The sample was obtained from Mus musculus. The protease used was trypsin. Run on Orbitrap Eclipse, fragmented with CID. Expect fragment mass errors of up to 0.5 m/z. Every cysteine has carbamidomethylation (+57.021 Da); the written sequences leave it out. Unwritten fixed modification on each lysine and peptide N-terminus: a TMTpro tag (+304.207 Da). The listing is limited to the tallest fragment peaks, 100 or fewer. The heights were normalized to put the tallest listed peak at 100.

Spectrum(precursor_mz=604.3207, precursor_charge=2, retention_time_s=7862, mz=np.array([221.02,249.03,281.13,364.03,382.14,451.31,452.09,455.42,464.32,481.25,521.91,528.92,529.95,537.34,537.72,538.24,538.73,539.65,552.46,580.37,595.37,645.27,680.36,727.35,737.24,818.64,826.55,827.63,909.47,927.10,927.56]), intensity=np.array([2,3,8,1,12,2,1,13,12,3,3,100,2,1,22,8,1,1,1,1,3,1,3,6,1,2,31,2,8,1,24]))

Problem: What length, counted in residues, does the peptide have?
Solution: Residue count: 8.

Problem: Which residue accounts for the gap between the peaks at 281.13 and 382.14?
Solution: A residue mass of 101.05, that of threonine (T), matches the observed gap of 101.01.

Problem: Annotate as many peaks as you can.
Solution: 281.13 is y2, 382.14 is y3, 580.37 is b3, 727.35 is b4, 826.55 is b5, 927.56 is b6, 909.47 is b6-H2O, 595.37 is prec-H2O^2+, 827.63 is b5 isotope

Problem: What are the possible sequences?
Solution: GFAFVTFD
Match confidence: very strong, 99%

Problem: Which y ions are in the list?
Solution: y2 and y3.

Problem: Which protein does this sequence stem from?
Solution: Heterogeneous nuclear ribonucleoprotein A1 (Hnrnpa1, P49312), residues 147 to 154 (other genes whose proteins hold it: 3).

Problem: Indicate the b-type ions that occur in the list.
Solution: b3, b4, b5 and b6.

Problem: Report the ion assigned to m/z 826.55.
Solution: That's b5 at m/z 826.55, in other words the first 5 residues (GFAFV), charge 1+.